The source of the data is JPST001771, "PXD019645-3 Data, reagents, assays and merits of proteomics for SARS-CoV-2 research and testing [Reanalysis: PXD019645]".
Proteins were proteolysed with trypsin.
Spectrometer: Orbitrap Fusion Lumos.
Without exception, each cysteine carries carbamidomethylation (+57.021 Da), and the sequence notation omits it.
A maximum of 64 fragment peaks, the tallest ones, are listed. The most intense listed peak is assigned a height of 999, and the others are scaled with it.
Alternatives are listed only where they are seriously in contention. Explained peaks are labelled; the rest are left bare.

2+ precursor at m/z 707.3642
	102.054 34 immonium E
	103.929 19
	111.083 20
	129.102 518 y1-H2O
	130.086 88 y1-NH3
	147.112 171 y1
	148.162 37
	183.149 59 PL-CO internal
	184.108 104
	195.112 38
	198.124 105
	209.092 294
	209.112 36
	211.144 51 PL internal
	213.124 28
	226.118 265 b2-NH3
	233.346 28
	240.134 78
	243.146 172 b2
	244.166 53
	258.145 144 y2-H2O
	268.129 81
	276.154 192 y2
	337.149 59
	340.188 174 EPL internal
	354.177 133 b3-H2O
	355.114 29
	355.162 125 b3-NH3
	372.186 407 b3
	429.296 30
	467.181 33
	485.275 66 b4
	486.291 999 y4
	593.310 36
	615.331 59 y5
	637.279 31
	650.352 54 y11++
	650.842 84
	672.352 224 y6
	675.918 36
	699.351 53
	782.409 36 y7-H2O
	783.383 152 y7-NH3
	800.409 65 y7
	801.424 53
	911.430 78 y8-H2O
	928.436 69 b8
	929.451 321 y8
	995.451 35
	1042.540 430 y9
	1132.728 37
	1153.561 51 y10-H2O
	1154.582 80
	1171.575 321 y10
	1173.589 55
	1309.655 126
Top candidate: NKELEQGEPLEK
ID confidence: firm
Alternatives: -
Modified residues: none
Monoisotopic mass: 1412.7147 Da
Precursor mass error: -0.6 ppm
Share of listed intensity explained: 76%
Bonds covered: 10 of 11
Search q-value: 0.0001
Measured neutral mass: 1412.714 Da
Residues the ladder does not order: P9-L10